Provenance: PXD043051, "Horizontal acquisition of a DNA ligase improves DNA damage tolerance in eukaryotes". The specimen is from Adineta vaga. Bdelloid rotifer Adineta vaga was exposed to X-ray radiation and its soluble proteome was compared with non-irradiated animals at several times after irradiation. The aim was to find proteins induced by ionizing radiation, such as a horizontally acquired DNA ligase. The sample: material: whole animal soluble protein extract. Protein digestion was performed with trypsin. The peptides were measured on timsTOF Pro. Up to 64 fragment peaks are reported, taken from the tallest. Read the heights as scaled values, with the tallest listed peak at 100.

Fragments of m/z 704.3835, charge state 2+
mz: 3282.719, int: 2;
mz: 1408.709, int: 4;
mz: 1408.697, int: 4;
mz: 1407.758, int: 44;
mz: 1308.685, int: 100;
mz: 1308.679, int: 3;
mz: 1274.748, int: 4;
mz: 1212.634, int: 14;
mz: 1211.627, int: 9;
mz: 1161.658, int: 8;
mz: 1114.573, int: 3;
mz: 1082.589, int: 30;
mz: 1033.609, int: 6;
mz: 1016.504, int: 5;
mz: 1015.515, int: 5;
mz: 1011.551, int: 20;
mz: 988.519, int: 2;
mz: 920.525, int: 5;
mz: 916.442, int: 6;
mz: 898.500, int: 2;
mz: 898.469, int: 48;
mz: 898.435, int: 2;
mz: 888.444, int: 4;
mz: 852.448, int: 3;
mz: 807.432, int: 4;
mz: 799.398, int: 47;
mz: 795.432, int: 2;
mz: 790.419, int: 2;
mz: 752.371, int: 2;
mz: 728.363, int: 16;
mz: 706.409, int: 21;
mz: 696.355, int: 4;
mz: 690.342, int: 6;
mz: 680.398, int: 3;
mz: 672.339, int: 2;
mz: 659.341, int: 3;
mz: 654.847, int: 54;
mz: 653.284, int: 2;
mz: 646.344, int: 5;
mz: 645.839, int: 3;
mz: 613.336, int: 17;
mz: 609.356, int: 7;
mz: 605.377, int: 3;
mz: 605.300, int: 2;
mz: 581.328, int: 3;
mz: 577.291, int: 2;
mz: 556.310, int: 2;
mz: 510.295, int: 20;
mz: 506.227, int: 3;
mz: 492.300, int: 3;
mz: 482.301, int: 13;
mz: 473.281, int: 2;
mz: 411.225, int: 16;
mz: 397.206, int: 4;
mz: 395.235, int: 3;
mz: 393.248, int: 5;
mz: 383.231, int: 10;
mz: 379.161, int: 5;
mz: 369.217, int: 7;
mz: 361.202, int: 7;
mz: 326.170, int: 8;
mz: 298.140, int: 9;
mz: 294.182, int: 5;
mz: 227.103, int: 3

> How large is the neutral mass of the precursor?
Evaluating 2 × (m/z − 1.00728) gives 1406.752 Da.

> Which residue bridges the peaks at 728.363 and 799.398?
The step is 71.035; alanine (A) has residue mass 71.037 and matches it.

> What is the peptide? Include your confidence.
VPEALVADGYVFK
Chance of being right: 99%
Runners-up: none

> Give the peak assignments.
* 294.18 = y2
* 393.25 = y3
* 556.31 = y4
* 613.34 = y5
* 728.36 = y6
* 799.40 = y7
* 898.47 = y8
* 1011.55 = y9
* 1082.59 = y10
* 1211.63 = y11
* 1308.69 = y12
* 654.85 = y12^2
* 326.17 = b3
* 397.21 = b4
* 510.30 = b5
* 609.36 = b6
* 680.40 = b7
* 795.43 = b8
* 852.45 = b9
* 1015.52 = b10
* 1114.57 = b11
* 645.84 = y12-H2O^2
* 482.30 = a5
* 1407.76 = precursor
* 227.10 = int(PE)
* 298.14 = int(PEA)
* 411.23 = int(PEAL)
* 581.33 = int(PEALVA)